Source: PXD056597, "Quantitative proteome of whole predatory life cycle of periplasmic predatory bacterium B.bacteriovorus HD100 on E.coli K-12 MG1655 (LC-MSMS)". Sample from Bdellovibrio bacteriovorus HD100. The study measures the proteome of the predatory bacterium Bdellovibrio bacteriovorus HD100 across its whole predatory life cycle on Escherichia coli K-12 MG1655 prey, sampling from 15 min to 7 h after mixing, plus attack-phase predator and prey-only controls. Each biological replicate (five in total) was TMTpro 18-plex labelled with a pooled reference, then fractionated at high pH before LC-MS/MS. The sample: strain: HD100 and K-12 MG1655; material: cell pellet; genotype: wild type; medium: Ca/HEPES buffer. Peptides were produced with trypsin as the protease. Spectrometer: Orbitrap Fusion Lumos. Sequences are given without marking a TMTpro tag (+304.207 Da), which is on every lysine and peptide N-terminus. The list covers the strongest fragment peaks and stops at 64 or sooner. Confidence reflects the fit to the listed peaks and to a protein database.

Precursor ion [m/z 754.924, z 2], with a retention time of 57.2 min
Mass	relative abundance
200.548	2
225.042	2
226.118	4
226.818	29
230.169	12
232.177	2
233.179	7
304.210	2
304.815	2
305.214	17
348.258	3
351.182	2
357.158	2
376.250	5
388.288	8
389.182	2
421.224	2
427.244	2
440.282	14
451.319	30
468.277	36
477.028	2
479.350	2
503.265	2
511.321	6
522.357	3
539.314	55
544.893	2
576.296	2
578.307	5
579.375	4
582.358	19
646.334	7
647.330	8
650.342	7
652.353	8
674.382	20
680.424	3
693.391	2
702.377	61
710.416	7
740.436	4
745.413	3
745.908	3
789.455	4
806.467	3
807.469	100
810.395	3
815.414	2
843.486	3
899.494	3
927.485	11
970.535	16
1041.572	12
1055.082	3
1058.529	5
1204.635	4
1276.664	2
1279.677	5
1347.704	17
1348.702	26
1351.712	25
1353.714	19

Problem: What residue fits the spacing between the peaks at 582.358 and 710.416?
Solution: The spacing comes out at 128.058. That corresponds to glutamine (Q), residue mass 128.059.

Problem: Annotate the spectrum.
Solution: 451.319 = y1+, 582.358 = y2+, 710.416 = y3+, 807.469 = y4+, 970.535 = y5+, 1041.572 = y6+, 468.277 = b1+, 539.314 = b2+, 702.377 = b3+, 927.485 = b5+, 1058.529 = b6+, 693.391 = y3-NH3+, 789.455 = y4-H2O+, 440.282 = a1+, 511.321 = a2+, 674.382 = a3+, 899.494 = a5+, 226.118 = internal PQ, 357.158 = internal PQM, 389.182 = internal YPQ, 305.214 = cleaved tag

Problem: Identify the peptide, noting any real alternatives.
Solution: YAYPQMK, probability 0.99

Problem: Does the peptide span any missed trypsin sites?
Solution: No.

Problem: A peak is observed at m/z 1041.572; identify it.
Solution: At m/z 1041.572 the ion is y6+, which denotes the last 6 residues (AYPQMK), charge 1+.

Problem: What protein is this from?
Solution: Ribosomal RNA small subunit methyltransferase H (rsmH, P62469), residues 72 to 78.

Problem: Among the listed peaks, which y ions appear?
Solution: y1, y2, y3, y4, y5 and y6.